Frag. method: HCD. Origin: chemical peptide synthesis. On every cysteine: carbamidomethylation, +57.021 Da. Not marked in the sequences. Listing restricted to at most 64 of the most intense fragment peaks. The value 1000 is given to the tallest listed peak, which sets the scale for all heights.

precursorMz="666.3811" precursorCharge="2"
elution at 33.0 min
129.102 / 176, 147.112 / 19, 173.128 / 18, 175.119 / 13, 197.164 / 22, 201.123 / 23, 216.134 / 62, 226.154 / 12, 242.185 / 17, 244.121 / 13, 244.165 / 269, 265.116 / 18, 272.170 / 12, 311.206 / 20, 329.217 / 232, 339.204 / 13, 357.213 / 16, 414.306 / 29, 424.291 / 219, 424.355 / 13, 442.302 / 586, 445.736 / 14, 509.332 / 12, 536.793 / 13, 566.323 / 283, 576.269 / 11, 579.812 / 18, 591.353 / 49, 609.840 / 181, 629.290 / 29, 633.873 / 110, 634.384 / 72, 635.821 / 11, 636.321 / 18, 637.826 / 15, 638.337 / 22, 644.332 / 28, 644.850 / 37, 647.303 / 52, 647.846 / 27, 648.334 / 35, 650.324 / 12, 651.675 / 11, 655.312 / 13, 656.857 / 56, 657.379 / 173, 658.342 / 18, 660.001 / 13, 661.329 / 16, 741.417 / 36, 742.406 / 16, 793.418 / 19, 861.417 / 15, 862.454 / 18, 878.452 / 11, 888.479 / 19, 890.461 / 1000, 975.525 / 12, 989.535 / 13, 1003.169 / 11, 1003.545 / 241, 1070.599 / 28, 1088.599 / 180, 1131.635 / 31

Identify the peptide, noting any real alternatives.
ISKLPSDFTVPK (0.99)

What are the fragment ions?
y1 (147.112) | y2 (244.165) | y5 (591.353) | y7 (793.418) | y8 (890.461) | y8^2 (445.736) | y9 (1003.545) | y10 (1131.635) | y10^2 (566.323) | y11^2 (609.840) | b2 (201.123) | b3 (329.217) | b4 (442.302) | b7 (741.417) | b8 (888.479) | b9 (989.535) | b10 (1088.599) | y1-18 (129.102) | y2-18 (226.154) | b3-18 (311.206) | b4-18 (424.291) | b10-18 (1070.599) | a2 (173.128) | a4 (414.306) | precursor-18^2 (657.379) | internal SK (216.134) | internal KL (242.185) | internal PSDFTV (647.303)

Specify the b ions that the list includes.
b2, b3, b4, b7, b8, b9 and b10.

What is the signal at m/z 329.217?
The peak at m/z 329.217 comes from b3, that is, the first 3 residues (ISK), charge 1+.

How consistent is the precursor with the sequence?
The calculated value is m/z 666.3821, and the resulting error is -1.5 ppm.